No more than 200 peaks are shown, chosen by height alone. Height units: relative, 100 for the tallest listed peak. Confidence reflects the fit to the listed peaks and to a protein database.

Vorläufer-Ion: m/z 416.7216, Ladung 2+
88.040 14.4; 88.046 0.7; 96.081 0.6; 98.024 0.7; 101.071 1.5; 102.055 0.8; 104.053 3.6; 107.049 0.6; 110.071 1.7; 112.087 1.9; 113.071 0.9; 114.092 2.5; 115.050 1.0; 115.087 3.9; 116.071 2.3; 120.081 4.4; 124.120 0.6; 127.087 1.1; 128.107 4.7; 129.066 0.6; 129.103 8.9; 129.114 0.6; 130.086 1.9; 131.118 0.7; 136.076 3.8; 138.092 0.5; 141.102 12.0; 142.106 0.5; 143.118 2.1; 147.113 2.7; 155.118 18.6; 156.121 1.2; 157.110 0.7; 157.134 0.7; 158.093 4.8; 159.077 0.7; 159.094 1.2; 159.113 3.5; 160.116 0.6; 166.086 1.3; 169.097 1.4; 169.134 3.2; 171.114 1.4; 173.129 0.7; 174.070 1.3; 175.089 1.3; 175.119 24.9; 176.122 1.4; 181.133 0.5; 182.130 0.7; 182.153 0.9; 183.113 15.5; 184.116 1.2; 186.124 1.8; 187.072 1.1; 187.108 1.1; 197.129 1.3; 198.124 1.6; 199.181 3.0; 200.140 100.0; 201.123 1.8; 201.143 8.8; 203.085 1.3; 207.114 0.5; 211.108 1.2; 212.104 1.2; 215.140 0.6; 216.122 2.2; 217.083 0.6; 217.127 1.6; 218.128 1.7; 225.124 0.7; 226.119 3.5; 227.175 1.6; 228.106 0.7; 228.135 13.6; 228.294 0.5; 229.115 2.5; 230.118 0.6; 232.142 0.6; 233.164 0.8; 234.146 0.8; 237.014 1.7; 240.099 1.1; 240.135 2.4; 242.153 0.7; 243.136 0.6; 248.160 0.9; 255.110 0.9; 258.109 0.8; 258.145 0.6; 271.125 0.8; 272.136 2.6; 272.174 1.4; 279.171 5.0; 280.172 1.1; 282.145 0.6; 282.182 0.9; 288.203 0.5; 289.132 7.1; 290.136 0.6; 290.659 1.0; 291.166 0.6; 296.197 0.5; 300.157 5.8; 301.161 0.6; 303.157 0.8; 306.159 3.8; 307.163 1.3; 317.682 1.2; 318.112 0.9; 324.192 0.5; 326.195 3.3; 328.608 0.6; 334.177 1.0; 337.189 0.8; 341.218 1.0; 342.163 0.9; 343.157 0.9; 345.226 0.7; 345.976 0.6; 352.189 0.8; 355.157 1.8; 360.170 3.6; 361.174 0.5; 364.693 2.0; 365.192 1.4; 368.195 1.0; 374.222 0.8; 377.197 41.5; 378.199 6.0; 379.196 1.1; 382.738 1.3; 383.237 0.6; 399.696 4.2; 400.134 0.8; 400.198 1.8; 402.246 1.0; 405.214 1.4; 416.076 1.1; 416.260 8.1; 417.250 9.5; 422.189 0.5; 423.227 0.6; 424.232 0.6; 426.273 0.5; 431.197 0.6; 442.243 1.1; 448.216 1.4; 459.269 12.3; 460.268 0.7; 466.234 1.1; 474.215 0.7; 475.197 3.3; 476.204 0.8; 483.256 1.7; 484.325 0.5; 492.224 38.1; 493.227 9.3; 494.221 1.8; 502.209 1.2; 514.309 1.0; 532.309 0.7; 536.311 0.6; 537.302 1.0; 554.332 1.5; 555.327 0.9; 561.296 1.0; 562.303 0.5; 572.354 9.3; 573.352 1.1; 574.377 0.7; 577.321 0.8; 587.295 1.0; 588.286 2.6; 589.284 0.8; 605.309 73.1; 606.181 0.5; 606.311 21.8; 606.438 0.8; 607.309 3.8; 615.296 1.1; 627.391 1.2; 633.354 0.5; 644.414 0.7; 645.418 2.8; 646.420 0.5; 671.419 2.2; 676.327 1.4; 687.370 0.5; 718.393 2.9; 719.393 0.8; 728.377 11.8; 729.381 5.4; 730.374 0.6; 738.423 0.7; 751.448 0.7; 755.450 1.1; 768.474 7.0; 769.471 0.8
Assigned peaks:
- imm D, 88.040
- imm M, 104.053
- imm R-NH3, 112.087
- imm R, 129.114
- y1-H2O, 157.110
- y1-NH3, 158.093
- internal DA-CO, 159.077
- internal AM-CO, 175.089
- y1, 175.119
- y1 iso1, 176.122
- internal DA, 187.072
- internal II-CO, 199.181
- a2, 200.140
- a2 iso1, 201.143
- internal AM, 203.085
- b2-NH3, 211.108
- internal II, 227.175
- b2, 228.135
- y2-NH3, 289.132
- y2-NH3 iso1, 290.136
- internal IDA, 300.157
- internal IDA iso1, 301.161
- y5++, 303.157
- y2, 306.159
- y2 iso1, 307.163
- internal DAM, 318.112
- b3-NH3, 324.192
- b3, 341.218
- y3-NH3, 360.170
- y3-NH3 iso1, 361.174
- y3, 377.197
- y3 iso1, 378.199
- internal IDAM, 431.197
- y4-H2O, 474.215
- y4-NH3, 475.197
- y4-NH3 iso1, 476.204
- y4, 492.224
- y4 iso1, 493.227
- y5-H2O, 587.295
- y5-NH3, 588.286
- y5-NH3 iso1, 589.284
- y5, 605.309
- y5 iso1, 606.311
- y5 iso2, 607.309
- y6, 718.393
- y6 iso1, 719.393
Putative peptide: NIIDAMR
Posterior probability: 0.99
Other possibilities: none
Mods: none
Calculated monoisotopic mass: 831.4273 Da
Error: +1.6 ppm
Backbone bonds with an ion: 6 of 6
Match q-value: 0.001
Protein: NAD(P)-binding domain-containing protein (A0A8R2R8H8)
Residues: 91-97
Observed mass: 831.429 Da
Order taken from the database: none

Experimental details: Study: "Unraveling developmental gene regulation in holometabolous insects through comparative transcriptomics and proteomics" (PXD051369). The material is from Bombyx mori. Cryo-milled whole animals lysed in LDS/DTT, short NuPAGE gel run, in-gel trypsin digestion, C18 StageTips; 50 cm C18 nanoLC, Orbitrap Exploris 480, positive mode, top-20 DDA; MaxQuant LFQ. Sample details: material: whole animal; time: egg, freshly laid (white); stage: egg. Digested with trypsin. The mass spectrometer used was Orbitrap Exploris 480, with HCD as the fragmentation method.